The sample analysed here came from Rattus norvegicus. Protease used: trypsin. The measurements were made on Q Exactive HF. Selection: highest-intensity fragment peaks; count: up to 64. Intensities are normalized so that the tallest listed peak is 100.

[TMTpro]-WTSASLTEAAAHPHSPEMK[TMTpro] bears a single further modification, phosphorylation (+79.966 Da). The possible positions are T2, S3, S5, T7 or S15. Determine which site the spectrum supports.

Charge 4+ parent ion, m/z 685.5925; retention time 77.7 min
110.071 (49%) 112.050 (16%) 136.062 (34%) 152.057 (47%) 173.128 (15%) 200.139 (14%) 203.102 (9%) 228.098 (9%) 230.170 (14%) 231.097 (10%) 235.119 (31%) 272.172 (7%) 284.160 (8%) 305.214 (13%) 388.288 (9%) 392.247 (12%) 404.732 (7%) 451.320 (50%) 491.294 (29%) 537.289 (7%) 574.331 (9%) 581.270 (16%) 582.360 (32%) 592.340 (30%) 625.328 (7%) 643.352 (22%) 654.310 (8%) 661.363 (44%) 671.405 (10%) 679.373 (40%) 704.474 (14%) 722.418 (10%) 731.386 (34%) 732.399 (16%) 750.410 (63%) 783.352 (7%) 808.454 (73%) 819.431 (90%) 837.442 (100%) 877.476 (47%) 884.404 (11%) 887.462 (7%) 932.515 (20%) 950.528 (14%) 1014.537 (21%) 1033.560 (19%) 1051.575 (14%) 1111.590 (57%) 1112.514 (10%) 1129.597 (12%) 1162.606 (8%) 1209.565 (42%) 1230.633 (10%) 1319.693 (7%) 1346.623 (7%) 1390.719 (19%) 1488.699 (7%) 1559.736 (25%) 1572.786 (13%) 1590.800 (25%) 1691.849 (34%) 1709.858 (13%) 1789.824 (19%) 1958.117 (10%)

The position is S15, as in [TMTpro]-WTSASLTEAAAHPHS[Phospho]PEMK[TMTpro]. There is a fit between b7 at 1051.575, y7 at 1209.565 and y11 at 1559.736 and S15, and none between b7 at 1051.575, y7 at 1209.565 and y11 at 1559.736 and T7. Placement on S15 fits b5 at 837.442, y7 at 1209.565 and y11 at 1559.736; placement on S5 does not. When tested against b4 at 750.410, b5 at 837.442 and y7 at 1209.565, the placement at S15 holds and the placement at S3 does not.

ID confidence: secure, 99%
Annotated peaks: 837.442 [b5], 819.431 [b5-H2O], 808.454 [y4], 750.410 [b4], 1111.590 [y7-H3PO4], 451.320 [y1], 110.071 [imm H], 877.476 [y5-H3PO4], 661.363 [b3-H2O], 1209.565 [y7], 679.373 [b3], 731.386 [y11-H3PO4^2+], 1691.849 [y13-H3PO4], 582.360 [y2], 235.119 [int HP], 592.340 [b2], 491.294 [b1], 1559.736 [y11], 1590.800 [y12-H3PO4], 1014.537 [y6-H3PO4], 932.515 [b6-H2O], 1033.560 [b7-H2O], 1390.719 [y10-H3PO4], 1789.824 [y13], 732.399 [b4-H2O], 1051.575 [b7], 950.528 [b6], 305.214 [tag ion], 231.097 [int TE], 722.418 [a4], 1112.514 [y6], 574.331 [b2-H2O], 203.102 [int TE-CO], 1162.606 [b8-H2O], 404.732 [y4^2+], 1319.693 [y9-H3PO4], 1488.699 [y10], 1346.623 [y8]